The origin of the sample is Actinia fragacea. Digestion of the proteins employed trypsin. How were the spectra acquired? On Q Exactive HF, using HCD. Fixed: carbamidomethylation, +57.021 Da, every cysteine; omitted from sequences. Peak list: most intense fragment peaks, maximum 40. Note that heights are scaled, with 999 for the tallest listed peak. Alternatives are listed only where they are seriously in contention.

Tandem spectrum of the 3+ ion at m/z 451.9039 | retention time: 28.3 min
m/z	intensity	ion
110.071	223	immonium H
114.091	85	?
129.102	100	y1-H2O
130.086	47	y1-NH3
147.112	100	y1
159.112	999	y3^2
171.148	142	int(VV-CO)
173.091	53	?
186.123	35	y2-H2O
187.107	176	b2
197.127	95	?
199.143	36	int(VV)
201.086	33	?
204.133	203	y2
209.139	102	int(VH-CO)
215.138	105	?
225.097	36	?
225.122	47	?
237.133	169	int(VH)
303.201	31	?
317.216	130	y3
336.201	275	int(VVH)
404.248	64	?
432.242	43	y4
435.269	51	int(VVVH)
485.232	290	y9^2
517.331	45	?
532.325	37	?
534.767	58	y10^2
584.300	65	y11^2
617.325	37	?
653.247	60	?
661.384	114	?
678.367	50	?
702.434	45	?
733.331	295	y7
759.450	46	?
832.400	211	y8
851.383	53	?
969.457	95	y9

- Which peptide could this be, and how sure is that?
  SVVVHVGEDDLGK [99%]